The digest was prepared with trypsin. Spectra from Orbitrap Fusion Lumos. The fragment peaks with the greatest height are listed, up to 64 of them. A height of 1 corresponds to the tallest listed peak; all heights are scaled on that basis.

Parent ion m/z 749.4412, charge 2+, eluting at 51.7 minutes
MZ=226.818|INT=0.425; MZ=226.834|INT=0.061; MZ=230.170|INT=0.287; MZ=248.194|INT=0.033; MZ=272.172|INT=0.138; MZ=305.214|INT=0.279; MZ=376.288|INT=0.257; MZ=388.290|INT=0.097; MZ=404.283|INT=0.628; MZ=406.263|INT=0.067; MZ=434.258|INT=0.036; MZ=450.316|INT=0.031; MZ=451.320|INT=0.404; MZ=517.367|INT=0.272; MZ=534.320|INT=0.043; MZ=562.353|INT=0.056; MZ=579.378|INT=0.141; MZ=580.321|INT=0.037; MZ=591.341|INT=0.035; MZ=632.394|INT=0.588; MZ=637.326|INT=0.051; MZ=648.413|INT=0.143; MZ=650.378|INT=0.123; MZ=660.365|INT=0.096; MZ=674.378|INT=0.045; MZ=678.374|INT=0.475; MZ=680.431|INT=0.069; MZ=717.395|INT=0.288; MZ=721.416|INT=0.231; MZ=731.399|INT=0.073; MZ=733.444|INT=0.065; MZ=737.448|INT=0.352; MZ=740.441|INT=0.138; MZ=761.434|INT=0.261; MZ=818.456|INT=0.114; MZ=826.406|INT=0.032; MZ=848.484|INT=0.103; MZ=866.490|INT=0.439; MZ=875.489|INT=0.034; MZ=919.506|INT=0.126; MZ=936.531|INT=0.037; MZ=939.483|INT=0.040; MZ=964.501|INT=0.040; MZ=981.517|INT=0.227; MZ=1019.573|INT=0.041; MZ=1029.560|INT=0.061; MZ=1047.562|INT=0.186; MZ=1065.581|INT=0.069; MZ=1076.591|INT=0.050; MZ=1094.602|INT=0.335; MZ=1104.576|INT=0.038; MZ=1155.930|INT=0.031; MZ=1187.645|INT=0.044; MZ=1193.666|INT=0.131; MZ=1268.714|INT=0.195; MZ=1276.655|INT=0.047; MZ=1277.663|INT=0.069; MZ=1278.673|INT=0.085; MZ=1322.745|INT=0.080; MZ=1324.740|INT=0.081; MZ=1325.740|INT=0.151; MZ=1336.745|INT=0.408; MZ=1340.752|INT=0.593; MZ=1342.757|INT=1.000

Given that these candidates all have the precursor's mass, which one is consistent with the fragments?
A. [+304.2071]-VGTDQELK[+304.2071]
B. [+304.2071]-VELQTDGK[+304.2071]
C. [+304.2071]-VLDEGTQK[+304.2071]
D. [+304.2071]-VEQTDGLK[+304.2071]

Answer C: [+304.2071]-VLDEGTQK[+304.2071].

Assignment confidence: very strong
Fragment matches: 305.214 = intact tag | 376.288 = a1 | 404.283 = b1 | 451.320 = y1 | 517.367 = b2 | 562.353 = y2-NH3 | 579.378 = y2 | 632.394 = b3 | 680.431 = y3 | 733.444 = a4 | 737.448 = y4 | 740.441 = p-H2O²⁺ | 761.434 = b4 | 818.456 = b5 | 848.484 = y5-H2O | 866.490 = y5 | 919.506 = b6 | 981.517 = y6 | 1019.573 = a7 | 1029.560 = b7-H2O | 1047.562 = b7 | 1076.591 = y7-H2O | 1094.602 = y7